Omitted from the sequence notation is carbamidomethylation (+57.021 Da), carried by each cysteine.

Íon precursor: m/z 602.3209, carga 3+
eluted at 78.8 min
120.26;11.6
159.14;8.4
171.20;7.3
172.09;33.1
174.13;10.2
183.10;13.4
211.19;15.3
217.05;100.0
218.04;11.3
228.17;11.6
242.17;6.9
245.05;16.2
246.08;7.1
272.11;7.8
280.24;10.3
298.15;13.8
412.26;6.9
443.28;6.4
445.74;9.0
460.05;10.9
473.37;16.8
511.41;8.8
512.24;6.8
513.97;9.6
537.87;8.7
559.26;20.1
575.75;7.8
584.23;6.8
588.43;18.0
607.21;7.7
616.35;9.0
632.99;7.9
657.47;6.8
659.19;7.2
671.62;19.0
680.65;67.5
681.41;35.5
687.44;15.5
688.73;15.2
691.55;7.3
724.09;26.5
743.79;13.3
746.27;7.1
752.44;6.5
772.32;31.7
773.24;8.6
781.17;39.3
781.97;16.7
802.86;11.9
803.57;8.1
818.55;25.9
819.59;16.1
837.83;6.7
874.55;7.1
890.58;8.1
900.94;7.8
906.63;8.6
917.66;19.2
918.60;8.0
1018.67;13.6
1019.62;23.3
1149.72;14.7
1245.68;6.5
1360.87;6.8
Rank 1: MINSPLMTVMVDAVRK
Certainty: 0.99
PTMs: none; Error: -0.0 ppm; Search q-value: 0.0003; Neutral mass: 1803.941 Da; Residues whose order the peaks leave open: P5-L6, A13-K16
Peak identities:
217.05 → a2
473.37 → y4
588.43 → y5
671.62 → y12-H2O(2+)
680.65 → y12(2+)
687.44 → y6
724.09 → y13(2+)
781.17 → y14(2+)
818.55 → y7
819.59 → y7 M+1
837.83 → y15(2+)
917.66 → y8
918.60 → y8 M+1
1018.67 → y9
1149.72 → y10
1245.68 → y11-NH3

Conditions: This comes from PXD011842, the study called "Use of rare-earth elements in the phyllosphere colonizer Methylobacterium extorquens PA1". Taxon: Methylorubrum extorquens PA1. Conditions of this sample: strain: PA1; material: bacterial cells. Digestion enzyme: trypsin. MS2 spectra: HCD, acquired on Orbitrap Fusion. The fragment scans are low resolution (about ±0.5 m/z).